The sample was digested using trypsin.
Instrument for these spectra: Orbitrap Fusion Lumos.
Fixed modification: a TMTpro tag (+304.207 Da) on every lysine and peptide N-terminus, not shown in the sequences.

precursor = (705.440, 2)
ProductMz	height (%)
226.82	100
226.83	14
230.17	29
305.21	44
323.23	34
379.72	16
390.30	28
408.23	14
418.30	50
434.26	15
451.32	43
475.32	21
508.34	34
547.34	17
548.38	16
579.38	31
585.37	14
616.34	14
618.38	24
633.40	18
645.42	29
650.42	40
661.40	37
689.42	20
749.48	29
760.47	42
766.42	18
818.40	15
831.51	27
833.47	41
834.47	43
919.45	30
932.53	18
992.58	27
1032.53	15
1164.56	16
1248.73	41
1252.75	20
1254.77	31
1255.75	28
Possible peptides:
#1 IGWVAAGK - confident, 99%
PTMs: only the fixed ones | Elemental formula: C54[13C]14H110N12[15N]4O15 | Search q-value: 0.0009 | Measured neutral mass: 1408.865 Da
Marked peaks: 305.21 -> cleaved tag, 390.30 -> a1, 418.30 -> b1, 451.32 -> y1, 475.32 -> b2, 508.34 -> y2, 579.38 -> y3, 633.40 -> a3, 650.42 -> y4, 661.40 -> b3, 749.48 -> y5, 760.47 -> b4, 831.51 -> b5, 992.58 -> y7